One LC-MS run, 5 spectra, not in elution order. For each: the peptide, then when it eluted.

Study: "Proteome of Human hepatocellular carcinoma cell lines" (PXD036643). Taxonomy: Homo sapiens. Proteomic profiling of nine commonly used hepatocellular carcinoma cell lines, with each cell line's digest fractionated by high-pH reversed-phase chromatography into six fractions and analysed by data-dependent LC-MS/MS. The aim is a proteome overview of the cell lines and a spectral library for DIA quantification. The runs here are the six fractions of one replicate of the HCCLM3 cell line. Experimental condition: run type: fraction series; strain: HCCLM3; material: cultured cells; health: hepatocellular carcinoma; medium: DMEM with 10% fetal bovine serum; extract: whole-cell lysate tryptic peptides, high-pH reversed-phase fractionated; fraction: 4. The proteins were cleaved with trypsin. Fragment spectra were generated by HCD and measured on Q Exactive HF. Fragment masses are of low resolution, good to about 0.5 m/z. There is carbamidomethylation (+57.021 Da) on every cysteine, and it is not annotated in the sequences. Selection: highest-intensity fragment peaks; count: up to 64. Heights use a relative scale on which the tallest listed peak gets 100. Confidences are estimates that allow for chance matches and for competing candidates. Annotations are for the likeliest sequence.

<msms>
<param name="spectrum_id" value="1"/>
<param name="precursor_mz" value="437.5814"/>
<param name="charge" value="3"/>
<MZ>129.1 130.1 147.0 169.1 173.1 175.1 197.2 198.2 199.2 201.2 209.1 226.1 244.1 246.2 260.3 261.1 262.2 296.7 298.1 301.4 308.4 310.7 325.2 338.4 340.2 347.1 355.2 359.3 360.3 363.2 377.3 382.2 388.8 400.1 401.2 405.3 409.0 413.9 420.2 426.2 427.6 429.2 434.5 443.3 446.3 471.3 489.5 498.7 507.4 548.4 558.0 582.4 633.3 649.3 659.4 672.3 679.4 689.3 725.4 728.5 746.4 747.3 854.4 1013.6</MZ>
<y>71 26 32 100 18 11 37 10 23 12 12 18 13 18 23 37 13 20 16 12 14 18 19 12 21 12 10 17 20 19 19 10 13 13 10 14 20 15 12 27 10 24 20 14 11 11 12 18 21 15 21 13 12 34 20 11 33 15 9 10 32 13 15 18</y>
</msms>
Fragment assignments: a2 at 169.1 | y1-H2O at 129.1 | b2 at 197.2 | y2 at 261.1 | y1 at 147.0 | y10(2+) at 558.0 | y9(2+) at 507.4 | b8(2+) at 409.0 | b7(2+) at 360.3 | y9 at 1013.6 | b3 at 298.1 | y6 at 689.3 | y2-NH3 at 244.1
Match: PVTPARPPPHNK
Estimated confidence: near certain, 99%
Eluted at 15.7 min

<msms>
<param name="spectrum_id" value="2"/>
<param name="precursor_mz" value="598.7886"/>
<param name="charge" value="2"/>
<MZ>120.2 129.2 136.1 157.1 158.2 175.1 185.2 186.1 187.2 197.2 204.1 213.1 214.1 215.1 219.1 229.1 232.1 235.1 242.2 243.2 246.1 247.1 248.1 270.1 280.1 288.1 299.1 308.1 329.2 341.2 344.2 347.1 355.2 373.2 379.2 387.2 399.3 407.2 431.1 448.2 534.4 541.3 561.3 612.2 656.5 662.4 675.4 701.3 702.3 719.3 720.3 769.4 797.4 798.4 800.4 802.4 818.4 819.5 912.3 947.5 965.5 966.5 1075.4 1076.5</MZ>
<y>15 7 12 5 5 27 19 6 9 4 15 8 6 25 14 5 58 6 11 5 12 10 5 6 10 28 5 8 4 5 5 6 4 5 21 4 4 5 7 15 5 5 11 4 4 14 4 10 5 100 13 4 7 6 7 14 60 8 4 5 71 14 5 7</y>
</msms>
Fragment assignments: y7 at 719.3 | y9 at 965.5 | y8 at 818.4 | b2 at 232.1 | y1 at 175.1 | b3 at 379.2 | Imm-F at 120.2 | a2 at 204.1 | y4 at 448.2 | y6 at 662.4 | y9 13C at 966.5 | y7 13C at 720.3 | y5 at 561.3 | y7-H2O at 701.3 | y8 13C at 819.5 | y4-NH3 at 431.1 | y8-H2O at 800.4 | y3 at 347.1 | y9-H2O at 947.5 | y1-NH3 at 158.2 | y1-H2O at 157.1 | y3-H2O at 329.2
Match: ACFVGTITGDR
Estimated confidence: near certain, 99%
Eluted at 42.6 min

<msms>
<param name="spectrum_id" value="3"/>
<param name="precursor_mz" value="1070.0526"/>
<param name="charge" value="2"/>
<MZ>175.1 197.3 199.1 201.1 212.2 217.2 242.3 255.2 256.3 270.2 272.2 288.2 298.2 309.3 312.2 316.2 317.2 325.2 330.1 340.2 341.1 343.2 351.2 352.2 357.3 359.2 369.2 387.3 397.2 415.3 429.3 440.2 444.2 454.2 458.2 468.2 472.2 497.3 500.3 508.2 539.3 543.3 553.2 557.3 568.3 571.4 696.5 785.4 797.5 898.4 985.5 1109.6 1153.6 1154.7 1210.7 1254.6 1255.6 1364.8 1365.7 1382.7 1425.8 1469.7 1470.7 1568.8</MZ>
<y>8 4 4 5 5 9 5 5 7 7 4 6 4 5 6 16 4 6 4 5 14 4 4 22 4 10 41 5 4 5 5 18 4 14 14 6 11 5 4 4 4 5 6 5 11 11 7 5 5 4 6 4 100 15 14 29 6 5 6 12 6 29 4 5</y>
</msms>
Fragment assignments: y12 at 1153.6 | y3 at 369.2 | y13 at 1254.6 | y15 at 1469.7 | y3-NH3 at 352.2 | y4 at 440.2 | y12 13C at 1154.7 | b5-H2O at 454.2 | y14 at 1382.7 | b5 at 472.2 | b6 at 571.4 | y6 at 568.3 | y1 at 175.1 | y7 at 696.5 | b3 at 256.3 | y10 at 985.5 | y14-NH3 at 1365.7 | y13 13C at 1255.6 | b4-H2O at 325.2 | b15-H2O at 1425.8 | b6-H2O at 553.2 | y8 at 797.5 | y16 at 1568.8 | y2-NH3 at 255.2 | y14-H2O at 1364.8 | y5 at 497.3 | a6 at 543.3 | a5 at 444.2 | y15 13C at 1470.7 | y9 at 898.4 | y2 at 272.2 | b4 at 343.2 | y3-H2O at 351.2
Match: AAISEVVSQTPASTTQAGAPPR
Estimated confidence: near certain, 99%
Eluted at 41.4 min

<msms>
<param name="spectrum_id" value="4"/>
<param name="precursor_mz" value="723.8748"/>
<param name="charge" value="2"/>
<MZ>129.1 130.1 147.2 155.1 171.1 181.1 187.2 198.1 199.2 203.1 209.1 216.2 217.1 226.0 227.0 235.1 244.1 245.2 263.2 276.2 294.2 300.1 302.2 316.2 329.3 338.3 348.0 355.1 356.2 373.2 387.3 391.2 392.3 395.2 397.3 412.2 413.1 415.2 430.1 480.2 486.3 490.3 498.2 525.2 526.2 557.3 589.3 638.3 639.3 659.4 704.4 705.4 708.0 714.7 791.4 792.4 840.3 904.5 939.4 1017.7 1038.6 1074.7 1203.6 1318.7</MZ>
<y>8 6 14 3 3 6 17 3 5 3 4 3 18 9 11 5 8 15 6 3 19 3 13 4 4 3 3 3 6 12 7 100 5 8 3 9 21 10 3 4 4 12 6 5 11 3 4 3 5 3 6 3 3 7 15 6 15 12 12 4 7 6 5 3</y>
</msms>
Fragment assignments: y3 at 391.2 | b4-NH3 at 413.1 | y2 at 294.2 | b8-H2O at 840.3 | y7 at 791.4 | y1 at 147.2 | y8 at 904.5 | y4 at 490.3 | b9-H2O at 939.4 | b3 or y3-H2O at 373.2 | b2-NH3 at 227.0 | b5-NH3 at 526.2 | b2-H2O at 226.0 | b4-H2O at 412.2 | b2 at 244.1 | y1-H2O at 129.1 | b10-H2O at 1038.6 | y6 at 704.4 | b3-NH3 at 356.2 | y7 13C at 792.4 | y10 at 1074.7 | b6-NH3 at 639.3 | b5-H2O at 525.2 | y11 at 1203.6 | y3 13C at 392.3 | y9 at 1017.7 | y5 at 589.3 | y12 at 1318.7 | b6-H2O at 638.3 | b4 at 430.1 | b3-H2O at 355.1 | y6 13C at 705.4 | y2-H2O at 276.2 | a2 at 216.2
Match: QDEGLLSDVVPFK
Estimated confidence: near certain, 99%
Eluted at 70.7 min

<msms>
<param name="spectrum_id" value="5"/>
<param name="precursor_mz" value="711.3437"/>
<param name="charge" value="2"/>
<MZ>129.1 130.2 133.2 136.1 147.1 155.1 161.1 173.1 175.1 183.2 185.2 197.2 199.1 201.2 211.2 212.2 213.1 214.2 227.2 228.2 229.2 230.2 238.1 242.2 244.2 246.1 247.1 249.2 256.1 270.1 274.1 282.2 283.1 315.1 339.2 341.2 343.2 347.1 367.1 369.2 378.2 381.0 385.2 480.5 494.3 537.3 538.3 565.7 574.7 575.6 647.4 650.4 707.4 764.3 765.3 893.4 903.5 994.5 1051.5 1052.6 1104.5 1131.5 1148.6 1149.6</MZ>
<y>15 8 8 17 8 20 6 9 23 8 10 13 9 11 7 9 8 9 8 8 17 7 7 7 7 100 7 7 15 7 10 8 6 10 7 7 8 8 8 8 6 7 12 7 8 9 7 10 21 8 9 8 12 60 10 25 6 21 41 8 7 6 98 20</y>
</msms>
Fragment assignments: a2 or y2 at 246.1 | y12 at 1148.6 | y8 at 764.3 | y11 at 1051.5 | y9 at 893.4 | y1 at 175.1 | y10 at 994.5 | y12(2+) at 574.7 | y12 13C at 1149.6 | y2-NH3 at 229.2 | b2-H2O at 256.1 | y7 at 707.4 | y8 13C at 765.3 | b2 at 274.1 | y6 at 650.4 | y2-H2O at 228.2 | y3 at 347.1 | a3 at 343.2 | a1 at 133.2 | y11 13C at 1052.6 | y4 at 494.3 | y12-NH3 at 1131.5
Match: CLPGTEGGGVFTAR
Estimated confidence: near certain, 99%
Eluted at 44.9 min